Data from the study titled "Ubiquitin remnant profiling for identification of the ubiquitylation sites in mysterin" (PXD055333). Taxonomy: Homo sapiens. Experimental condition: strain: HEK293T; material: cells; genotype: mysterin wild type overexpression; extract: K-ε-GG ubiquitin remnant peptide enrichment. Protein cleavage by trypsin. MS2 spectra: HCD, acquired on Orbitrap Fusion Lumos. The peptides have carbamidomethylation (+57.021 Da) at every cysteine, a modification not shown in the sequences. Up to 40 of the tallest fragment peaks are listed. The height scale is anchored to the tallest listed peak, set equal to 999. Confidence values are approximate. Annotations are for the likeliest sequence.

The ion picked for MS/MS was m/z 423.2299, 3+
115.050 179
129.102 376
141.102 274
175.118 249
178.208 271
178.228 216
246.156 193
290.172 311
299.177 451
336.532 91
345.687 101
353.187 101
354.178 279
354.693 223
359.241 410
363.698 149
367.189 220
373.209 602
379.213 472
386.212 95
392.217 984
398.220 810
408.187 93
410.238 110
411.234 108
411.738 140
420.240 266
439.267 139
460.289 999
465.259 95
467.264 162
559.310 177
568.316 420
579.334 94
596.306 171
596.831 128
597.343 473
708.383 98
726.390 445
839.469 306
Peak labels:
175.118: y1 +R
246.156: y2 +A
359.241: y3 +L
460.289: y4 +T
597.343: y5 +H
299.177: y5^2
726.390: y6 +E
363.698: y6^2
839.469: y7 +L
420.240: y7^2
579.334: y5-H2O
290.172: y5-H2O^2
708.383: y6-H2O
354.693: y6-H2O^2
411.234: y7-H2O^2
Match: EGK[+114.0429]LEHTLAR [0.99]
Modified residues: a diglycine remnant of ubiquitin on K3; Monoisotopic mass: 1266.6680 Da; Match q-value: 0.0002; Protein match: Calcium-transporting ATPase type 2C member 1 (ATP2C1, P98194); Position in protein: 144-153; Organism: Homo sapiens; Order taken from the database: E1-K3